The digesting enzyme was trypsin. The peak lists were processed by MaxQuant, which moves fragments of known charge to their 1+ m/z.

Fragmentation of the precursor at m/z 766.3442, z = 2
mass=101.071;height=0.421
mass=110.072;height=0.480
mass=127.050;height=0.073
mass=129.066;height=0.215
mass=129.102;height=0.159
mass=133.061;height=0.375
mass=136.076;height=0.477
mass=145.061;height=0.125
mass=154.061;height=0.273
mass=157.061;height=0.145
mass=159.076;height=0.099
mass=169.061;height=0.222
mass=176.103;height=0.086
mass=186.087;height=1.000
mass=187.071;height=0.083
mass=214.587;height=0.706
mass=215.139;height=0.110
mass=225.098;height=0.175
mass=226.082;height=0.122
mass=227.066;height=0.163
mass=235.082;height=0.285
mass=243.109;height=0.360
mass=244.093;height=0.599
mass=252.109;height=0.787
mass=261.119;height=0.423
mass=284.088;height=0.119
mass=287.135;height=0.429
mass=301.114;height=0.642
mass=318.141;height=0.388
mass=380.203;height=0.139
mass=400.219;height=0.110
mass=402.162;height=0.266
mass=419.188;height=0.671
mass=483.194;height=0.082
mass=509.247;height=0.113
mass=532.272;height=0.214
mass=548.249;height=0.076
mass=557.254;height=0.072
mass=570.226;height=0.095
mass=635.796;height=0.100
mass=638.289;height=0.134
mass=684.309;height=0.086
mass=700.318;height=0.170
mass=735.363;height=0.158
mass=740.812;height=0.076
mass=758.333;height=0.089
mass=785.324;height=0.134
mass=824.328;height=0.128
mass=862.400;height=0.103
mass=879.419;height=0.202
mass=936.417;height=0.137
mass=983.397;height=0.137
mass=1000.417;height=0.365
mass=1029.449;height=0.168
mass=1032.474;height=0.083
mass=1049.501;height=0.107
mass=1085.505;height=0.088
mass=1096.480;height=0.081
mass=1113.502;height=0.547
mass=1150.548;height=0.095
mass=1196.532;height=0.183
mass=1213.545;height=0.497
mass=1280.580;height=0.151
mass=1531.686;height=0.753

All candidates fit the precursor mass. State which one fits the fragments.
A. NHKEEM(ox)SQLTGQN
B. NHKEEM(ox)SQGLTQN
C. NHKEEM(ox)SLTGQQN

The answer is A.

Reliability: 0.99
Annotated peaks: 133.061 y1 | 261.119 y2 | 318.141 y3 | 419.188 y4 | 532.272 y5 | 1280.580 y11 | 252.109 b2 | 380.203 b3 | 509.247 b4 | 638.289 b5 | 785.324 b6 | 1000.417 b8 | 1113.502 b9 | 557.254 b9++ | 700.318 b12++ | 243.109 y2-H2O | 244.093 y2-NH3 | 301.114 y3-NH3 | 402.162 y4-NH3 | 235.082 b2-NH3 | 936.417 b8-CH4SO | 983.397 b8-NH3 | 1049.501 b9-CH4SO | 1096.480 b9-NH3 | 548.249 b9-H2O++ | 1150.548 b10-CH4SO | 1196.532 b10-H2O | 1085.505 a9 | 1531.686 prec | 159.076 internal-TG | 186.087 internal-GQ | 215.139 internal-LT | 287.135 internal-TGQ | 400.219 internal-QLTG | 101.071 imm. Q | 110.072 imm. H